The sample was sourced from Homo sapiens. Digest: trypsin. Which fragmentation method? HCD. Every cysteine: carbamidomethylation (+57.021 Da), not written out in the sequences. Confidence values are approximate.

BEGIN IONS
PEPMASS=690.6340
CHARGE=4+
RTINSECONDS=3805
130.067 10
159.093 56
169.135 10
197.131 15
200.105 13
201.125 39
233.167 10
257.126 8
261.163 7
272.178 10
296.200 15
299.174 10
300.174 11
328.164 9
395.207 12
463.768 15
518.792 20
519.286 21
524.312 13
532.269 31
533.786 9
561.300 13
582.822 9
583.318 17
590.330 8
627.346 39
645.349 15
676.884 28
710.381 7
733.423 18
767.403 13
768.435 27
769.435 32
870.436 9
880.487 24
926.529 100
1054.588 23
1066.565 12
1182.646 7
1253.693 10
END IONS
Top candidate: DIPVVIDADGLWLVAQQPALIHGYR
How sure: 90%
Chemical formula: C128H199N33O35 | Monoisotopic mass: 2758.4806 Da | Mass error: +9.5 ppm | Cleavages seen: 10 of 24 | Source protein: ATP-dependent (S)-NAD(P)H-hydrate dehydratase (NAXD, Q8IW45) | Residues: 175-199
Fragment ions:
| m/z | ion |
|---|---|
| 926.529 | y8+ |
| 159.093 | imm W |
| 627.346 | y11++ |
| 201.125 | a2+ |
| 532.269 | y4+ |
| 676.884 | y12++ |
| 1054.588 | y9+ |
| 519.286 | y9-NH3++ |
| 733.423 | y13++ |
| 583.318 | y10-NH3++ |
| 296.200 | internal PVV |
| 463.768 | y8++ |
| 645.349 | y5+ |
| 197.131 | internal PV |
| 200.105 | internal AQ |
| 524.312 | b5+ |
| 395.207 | y3+ |
| 300.174 | internal LW |
| 272.178 | internal LW-CO |
| 299.174 | internal VAQ |
| 1253.693 | y11+ |
| 169.135 | internal PV-CO |
| 328.164 | internal AQQ |
| 257.126 | internal QQ |
| 1182.646 | y10+ |